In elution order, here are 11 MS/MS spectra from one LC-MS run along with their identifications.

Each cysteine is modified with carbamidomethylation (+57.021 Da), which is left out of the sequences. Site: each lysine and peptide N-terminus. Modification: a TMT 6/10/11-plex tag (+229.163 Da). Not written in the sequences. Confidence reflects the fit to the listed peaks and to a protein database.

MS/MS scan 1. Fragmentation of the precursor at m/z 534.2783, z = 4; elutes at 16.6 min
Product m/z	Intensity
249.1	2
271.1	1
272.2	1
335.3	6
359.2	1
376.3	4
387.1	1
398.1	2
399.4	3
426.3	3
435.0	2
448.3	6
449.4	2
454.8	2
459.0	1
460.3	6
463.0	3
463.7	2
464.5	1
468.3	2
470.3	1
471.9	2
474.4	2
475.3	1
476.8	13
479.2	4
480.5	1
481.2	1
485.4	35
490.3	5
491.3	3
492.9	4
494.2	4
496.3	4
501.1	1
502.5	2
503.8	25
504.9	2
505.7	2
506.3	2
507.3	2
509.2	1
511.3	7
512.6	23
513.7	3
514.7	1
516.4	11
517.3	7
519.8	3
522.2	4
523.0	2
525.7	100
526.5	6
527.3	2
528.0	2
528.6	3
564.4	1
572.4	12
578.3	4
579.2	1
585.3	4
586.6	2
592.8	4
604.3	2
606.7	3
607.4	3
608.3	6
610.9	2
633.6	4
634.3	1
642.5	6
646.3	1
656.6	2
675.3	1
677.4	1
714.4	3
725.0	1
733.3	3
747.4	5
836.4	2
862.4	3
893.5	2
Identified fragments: 376.3 y1, 578.3 y7++, 642.5 y8++, 585.3 b3, 714.4 b4
Top hit: EPEEHQVEEEHRK (strong, 90%)
PTMs: only the fixed ones
Chemical formula: C85[13C]8H146N24[15N]2O31
Measured neutral mass: 2133.084 Da

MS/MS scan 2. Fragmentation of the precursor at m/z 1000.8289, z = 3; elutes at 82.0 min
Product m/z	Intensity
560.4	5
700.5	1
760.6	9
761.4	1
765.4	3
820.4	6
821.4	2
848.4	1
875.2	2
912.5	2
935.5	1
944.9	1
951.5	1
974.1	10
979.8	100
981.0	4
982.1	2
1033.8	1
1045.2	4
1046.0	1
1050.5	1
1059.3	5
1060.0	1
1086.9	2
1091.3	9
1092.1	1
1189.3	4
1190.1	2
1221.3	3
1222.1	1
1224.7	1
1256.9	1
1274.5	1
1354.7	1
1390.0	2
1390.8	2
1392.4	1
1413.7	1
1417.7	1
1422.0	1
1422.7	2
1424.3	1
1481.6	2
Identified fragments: 560.4 y3, 820.4 y5, 760.6 y9++, 1045.2 y14++, 765.4 b4, 1481.6 b10, 1091.3 b14++, 1221.3 b16++, 821.4 y5 iso1
Top hit: CVFEM(ox)PNENDKLNDMEPSK (strong, 90%)
PTMs: oxidation on M5
Chemical formula: C119[13C]12H209N28[15N]3O42S3
Measured neutral mass: 2999.465 Da

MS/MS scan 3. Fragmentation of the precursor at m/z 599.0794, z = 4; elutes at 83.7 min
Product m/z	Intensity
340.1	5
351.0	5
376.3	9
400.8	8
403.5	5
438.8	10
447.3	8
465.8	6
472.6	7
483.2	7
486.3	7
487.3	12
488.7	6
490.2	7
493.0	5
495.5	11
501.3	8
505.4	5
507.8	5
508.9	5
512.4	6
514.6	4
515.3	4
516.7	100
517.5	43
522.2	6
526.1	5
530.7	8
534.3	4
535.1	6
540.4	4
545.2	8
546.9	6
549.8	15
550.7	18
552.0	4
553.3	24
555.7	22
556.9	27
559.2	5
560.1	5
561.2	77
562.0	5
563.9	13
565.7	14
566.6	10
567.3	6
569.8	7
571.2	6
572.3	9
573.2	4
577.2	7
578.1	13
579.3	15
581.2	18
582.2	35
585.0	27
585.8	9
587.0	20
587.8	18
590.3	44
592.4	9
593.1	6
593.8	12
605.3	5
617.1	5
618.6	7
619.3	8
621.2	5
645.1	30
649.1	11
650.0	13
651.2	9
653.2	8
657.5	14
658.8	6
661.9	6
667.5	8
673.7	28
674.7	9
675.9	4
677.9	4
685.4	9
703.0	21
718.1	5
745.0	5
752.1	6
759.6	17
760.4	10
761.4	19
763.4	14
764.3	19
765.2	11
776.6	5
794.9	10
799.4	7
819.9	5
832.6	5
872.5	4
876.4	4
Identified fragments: 376.3 y1, 667.5 y7++, 703.0 y8++, 759.6 y9++, 582.2 y11+++, 876.4 b5, 530.7 b7++, 645.1 b9++
Top hit: WSM(ox)PELAEVEENKK (strong, 90%)
PTMs: oxidation on M3
Chemical formula: C98[13C]12H176N21[15N]3O32S
Measured neutral mass: 2392.288 Da

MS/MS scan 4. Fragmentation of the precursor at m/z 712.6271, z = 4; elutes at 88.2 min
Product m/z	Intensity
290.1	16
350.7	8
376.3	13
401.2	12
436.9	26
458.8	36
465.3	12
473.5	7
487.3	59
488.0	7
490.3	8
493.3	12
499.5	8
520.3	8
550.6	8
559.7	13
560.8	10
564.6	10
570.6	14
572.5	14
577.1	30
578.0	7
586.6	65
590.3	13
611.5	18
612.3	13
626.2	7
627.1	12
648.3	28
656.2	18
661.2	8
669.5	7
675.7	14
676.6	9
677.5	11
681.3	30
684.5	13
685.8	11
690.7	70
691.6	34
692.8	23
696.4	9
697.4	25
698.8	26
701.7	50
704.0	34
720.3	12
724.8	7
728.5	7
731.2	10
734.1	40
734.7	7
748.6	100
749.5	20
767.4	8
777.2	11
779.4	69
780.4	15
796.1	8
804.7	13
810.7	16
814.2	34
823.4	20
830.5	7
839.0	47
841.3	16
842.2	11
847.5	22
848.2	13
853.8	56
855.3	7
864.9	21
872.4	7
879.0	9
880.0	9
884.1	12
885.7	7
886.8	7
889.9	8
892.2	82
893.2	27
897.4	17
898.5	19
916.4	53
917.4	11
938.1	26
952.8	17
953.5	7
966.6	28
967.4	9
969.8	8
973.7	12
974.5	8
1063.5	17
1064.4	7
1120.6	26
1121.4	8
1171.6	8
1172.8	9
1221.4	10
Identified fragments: 290.1 y2, 520.3 y4, 648.3 y5, 779.4 y6, 916.4 y7, 458.8 y7++, 1063.5 y8, 1120.6 y9, 1221.4 y10, 611.5 y10++, 734.1 y13++, 839.0 y15++, 938.1 y17++, 436.9 b4++, 973.7 b5, 487.3 b5++, 1171.6 b7, 586.6 b7++, 748.6 b11++, 814.2 b12++, 864.9 b13++, 966.6 b15++, 690.7 b16+++, 853.8 b20+++, 892.2 b21+++, 724.8 y13-H2O++, 401.2 y3-H2O or b3++, 780.4 y6 iso1, 917.4 y7 iso1, 974.5 b5 iso1, 1064.4 y8 iso1, 1121.4 y9 iso1
Top hit: KLTATPTPLGGMTGFHMQTEDR (very strong, 99%)
PTMs: only the fixed ones
Chemical formula: C118[13C]8H205N31[15N]2O37S2
Measured neutral mass: 2846.479 Da

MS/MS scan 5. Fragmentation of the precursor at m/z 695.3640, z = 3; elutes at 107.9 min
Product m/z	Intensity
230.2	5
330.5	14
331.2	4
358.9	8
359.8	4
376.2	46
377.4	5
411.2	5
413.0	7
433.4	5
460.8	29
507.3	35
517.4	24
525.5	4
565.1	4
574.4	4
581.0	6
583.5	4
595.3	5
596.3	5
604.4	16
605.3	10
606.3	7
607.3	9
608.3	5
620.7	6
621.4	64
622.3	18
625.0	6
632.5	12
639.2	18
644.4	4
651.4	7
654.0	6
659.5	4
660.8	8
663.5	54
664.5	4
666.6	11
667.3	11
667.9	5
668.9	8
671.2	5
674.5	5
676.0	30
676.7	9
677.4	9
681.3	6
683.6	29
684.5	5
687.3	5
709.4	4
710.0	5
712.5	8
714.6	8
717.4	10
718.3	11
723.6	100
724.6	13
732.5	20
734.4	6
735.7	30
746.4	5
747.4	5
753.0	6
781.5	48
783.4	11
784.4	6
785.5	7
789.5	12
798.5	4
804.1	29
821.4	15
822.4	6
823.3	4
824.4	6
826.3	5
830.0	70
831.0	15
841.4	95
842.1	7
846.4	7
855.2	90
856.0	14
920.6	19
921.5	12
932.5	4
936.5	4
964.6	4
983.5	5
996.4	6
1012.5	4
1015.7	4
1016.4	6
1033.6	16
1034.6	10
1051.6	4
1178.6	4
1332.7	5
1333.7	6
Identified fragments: 376.2 y1, 507.3 y2, 621.4 y3, 734.4 y4, 936.5 y6, 1051.6 y7, 595.3 b3, 920.6 b6, 460.8 b6++, 1033.6 b7, 676.0 b10++, 732.5 b11++, 789.5 b12++, 855.2 b13++, 604.4 y3-NH3, 717.4 y4-NH3, 1332.7 b10-H2O, 723.6 b11-H2O++, 517.4 b7++ or y7-H2O++, 632.5 y9++ or b9++, 667.3 b10-H2O++ or b10-NH3++, 821.4 b5 or y5, 622.3 y3 iso1, 921.5 b6 iso1, 1034.6 b7 iso1, 1333.7 b10-H2O iso1
Top hit: YMAPEVLDDSINMK (very strong, 99%)
PTMs: only the fixed ones
Chemical formula: C86[13C]8H152N18[15N]2O28S2
Measured neutral mass: 2083.070 Da

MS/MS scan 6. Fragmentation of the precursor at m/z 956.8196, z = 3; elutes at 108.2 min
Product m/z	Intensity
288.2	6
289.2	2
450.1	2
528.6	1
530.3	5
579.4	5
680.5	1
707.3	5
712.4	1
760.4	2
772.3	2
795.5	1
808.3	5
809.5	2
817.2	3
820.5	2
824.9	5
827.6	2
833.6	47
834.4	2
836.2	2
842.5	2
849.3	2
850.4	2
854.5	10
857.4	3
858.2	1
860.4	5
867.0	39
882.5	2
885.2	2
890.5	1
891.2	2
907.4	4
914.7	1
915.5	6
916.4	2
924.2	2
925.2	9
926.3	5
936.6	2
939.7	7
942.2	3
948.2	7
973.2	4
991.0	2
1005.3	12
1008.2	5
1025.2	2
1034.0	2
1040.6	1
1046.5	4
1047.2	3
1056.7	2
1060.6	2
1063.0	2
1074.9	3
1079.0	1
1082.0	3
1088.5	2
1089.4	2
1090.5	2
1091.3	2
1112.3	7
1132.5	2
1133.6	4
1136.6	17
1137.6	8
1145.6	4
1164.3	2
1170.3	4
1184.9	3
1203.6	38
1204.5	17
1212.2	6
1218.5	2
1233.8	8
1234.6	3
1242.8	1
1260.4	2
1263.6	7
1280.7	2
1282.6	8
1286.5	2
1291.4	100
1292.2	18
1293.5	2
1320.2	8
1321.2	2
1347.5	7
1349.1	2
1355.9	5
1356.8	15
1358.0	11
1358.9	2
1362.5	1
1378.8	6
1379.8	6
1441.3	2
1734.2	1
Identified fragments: 288.2 y2, 860.4 y7, 1136.6 y9, 833.6 y12++, 1008.2 y15++, 1145.6 y17++, 579.4 b3, 707.3 b4, 854.5 b5, 1203.6 b8, 867.0 b11++, 1005.3 b13++, 1112.3 b15++, 1233.8 b17++, 1291.4 b18++, 842.5 y7-H2O, 907.4 b6-H2O, 1046.5 b14-H2O++, 1137.6 y9 iso1, 1204.5 b8 iso1
Top hit: GYEQFAYDGKDYLTLNEDLR (very strong, 99%)
PTMs: only the fixed ones
Chemical formula: C124[13C]8H196N28[15N]2O41
Measured neutral mass: 2867.437 Da

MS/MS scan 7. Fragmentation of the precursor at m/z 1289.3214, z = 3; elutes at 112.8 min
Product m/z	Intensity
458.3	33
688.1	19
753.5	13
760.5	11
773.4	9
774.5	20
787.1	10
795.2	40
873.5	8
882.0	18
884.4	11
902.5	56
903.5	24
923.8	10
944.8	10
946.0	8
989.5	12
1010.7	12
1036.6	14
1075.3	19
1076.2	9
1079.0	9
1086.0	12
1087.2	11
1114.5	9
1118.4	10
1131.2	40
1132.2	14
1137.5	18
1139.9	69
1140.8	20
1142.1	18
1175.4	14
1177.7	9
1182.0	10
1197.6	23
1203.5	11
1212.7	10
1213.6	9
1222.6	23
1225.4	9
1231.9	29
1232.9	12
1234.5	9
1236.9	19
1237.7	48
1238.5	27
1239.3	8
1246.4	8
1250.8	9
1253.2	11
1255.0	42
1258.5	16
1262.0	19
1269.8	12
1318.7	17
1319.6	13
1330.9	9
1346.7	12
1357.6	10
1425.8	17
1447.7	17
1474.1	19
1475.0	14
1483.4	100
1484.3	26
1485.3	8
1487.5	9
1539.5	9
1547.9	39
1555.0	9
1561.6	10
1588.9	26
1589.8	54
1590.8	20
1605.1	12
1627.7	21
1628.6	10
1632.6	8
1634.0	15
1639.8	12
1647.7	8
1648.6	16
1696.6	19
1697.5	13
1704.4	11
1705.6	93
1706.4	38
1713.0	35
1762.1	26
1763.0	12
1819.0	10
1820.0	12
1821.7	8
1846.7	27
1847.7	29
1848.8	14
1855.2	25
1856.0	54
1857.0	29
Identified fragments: 458.3 y4, 773.4 y7, 902.5 y8, 1010.7 y15++, 1075.3 y16++, 1139.9 y17++, 1318.7 y20++, 1762.1 y26++, 760.5 b5, 873.5 b6, 1588.9 b10, 795.2 b10++, 1182.0 b16++, 1846.7 b26++, 1237.7 b17-H2O++, 1819.0 a12, 903.5 y8 iso1
Top hit: NVGIFLKNEDEEEEEEEKDEAEDLLGR (very strong, 99%)
PTMs: only the fixed ones
Chemical formula: C157[13C]12H268N37[15N]3O62
Measured neutral mass: 3864.942 Da

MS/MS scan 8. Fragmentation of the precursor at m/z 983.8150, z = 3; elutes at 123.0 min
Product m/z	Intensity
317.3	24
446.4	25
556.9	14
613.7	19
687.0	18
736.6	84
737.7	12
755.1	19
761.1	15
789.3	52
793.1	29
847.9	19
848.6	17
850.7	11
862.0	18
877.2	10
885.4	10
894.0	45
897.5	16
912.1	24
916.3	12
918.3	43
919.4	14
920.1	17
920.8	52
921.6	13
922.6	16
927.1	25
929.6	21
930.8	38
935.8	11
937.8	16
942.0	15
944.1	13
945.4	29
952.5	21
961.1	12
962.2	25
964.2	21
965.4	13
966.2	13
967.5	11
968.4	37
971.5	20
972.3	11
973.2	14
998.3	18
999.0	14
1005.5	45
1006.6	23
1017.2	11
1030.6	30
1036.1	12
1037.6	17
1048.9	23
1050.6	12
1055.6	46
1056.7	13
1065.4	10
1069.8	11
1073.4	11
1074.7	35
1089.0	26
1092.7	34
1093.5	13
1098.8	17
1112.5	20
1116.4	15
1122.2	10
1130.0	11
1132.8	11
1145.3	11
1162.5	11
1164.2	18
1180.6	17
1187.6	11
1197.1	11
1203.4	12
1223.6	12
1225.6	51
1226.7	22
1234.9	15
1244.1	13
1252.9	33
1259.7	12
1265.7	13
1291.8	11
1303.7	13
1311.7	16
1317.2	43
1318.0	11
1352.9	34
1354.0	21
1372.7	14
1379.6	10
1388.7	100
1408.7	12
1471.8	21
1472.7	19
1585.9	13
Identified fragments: 317.3 y3, 446.4 y4, 789.3 y7, 918.3 y8, 1005.5 y9, 1092.7 y10, 1112.5 b8, 1225.6 b9, 1372.7 b10, 1471.8 b11, 736.6 b11++, 793.1 b12++, 850.7 b13++, 894.0 b14++, 929.6 b15++, 973.2 b16++, 1252.9 b21++, 1317.2 b22++, 1352.9 b23++, 920.8 b15-H2O++, 1006.6 y9 iso1, 1093.5 y10 iso1, 1226.7 b9 iso1, 1472.7 b11 iso1
Top hit: YYQGSQGVIFVLDSASSEDDLEAAR (strong, 90%)
PTMs: only the fixed ones
Chemical formula: C126[13C]4H198N31[15N]O46
Measured neutral mass: 2948.423 Da

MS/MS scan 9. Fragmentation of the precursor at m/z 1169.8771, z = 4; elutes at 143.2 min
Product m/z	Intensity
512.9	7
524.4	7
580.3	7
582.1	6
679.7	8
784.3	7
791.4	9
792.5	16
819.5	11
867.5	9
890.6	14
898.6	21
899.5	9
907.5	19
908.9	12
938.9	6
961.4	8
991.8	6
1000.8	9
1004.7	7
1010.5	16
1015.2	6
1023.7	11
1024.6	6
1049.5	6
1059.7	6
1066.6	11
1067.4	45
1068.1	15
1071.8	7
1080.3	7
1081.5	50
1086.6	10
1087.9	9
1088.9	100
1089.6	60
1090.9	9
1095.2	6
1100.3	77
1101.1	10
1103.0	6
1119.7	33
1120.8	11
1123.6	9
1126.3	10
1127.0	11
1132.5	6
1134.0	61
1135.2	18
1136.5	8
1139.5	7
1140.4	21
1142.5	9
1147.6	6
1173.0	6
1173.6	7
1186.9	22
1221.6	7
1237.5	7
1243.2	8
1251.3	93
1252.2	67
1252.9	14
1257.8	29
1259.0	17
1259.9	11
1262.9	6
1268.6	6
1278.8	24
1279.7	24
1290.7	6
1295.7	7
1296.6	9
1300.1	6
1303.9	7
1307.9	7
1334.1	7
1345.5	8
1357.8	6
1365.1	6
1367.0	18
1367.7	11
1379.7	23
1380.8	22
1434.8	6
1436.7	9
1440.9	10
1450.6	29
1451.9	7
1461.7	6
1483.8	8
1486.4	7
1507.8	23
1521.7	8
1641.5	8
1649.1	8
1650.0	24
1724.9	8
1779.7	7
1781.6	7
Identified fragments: 580.3 y3, 679.7 y4, 792.5 y5, 907.5 y6, 1119.7 y8, 1379.7 y10, 1081.5 y18++, 1251.3 y21++, 1134.0 y27+++, 1367.7 y33+++, 791.4 b5, 1278.8 b9, 1088.9 b15++, 1259.0 b18++, 1067.4 b25+++, 1100.3 b26+++, 1186.9 b28+++, 1004.7 y7-H2O, 1461.7 y11-NH3, 890.6 b6 or y14++, 1120.8 y8 iso1, 1279.7 b9 iso1, 1380.8 y10 iso1
Top hit: VFTTLVLCDKPLSQDPQDRGPATAEVPYPDDLVGFK (very strong, 99%)
PTMs: only the fixed ones
Chemical formula: C203[13C]12H338N47[15N]3O63S
Measured neutral mass: 4675.479 Da

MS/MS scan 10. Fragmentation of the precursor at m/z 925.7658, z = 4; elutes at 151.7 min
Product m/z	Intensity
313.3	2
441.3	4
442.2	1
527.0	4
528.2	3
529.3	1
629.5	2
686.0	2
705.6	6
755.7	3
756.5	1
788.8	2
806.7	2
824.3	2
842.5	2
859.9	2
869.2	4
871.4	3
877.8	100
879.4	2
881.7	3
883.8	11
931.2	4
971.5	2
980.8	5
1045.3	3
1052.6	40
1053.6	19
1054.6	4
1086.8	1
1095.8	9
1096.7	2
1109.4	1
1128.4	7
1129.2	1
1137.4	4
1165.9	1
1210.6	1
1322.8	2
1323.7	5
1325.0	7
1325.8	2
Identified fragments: 1052.6 y10, 527.0 y10++, 705.6 y11++, 971.5 b7, 931.2 b15++, 980.8 b16++, 1045.3 b17++, 1095.8 b18++, 1325.0 b20++, 883.8 b20+++, 1053.6 y10 iso1
Top hit: LQGNSEITQGILDYVVETTKPISPANQGIR (strong, 90%)
PTMs: only the fixed ones
Chemical formula: C157[13C]8H273N41[15N]2O52
Measured neutral mass: 3699.034 Da

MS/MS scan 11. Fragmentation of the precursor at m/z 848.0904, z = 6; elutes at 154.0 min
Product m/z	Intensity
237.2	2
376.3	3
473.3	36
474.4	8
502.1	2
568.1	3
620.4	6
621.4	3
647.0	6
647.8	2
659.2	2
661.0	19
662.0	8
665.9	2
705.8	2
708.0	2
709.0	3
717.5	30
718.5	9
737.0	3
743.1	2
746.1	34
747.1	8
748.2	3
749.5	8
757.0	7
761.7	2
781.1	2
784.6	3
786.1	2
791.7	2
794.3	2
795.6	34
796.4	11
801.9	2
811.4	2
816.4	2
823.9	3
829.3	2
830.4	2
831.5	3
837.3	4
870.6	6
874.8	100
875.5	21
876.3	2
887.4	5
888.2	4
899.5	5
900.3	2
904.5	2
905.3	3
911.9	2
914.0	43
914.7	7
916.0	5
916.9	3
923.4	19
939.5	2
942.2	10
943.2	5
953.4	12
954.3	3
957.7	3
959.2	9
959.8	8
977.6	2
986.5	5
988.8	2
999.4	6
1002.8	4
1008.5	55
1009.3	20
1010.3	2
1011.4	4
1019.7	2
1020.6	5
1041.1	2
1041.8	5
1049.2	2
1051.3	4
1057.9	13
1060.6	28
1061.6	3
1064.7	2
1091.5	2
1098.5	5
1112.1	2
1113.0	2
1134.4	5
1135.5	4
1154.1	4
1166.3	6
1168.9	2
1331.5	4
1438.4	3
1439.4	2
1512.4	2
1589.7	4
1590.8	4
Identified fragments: 376.3 y1, 473.3 y2, 620.4 y3, 1057.9 y25+++, 904.5 b6, 1019.7 b7, 1134.4 b8, 661.0 b9++, 717.5 b10++, 746.1 b11++, 1589.7 b12, 795.6 b12++, 887.4 b6-NH3, 474.4 y2 iso1, 621.4 y3 iso1, 1590.8 b12 iso1
Top hit: EAM(ox)QQADDWLGVPQVITPEEIIHPDVDEHSVM(ox)TYLSQFPK (strong, 90%)
PTMs: oxidation on M3 and oxidation on M32
Chemical formula: C221[13C]8H350N52[15N]2O72S2
Measured neutral mass: 5082.499 Da

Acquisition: The sample is from Homo sapiens. Recorded for this sample: fraction: 2. Digested with trypsin. Note that the data were acquired on Orbitrap Fusion Lumos with CID fragmentation. MS2 resolution: low (0.5 m/z tolerance).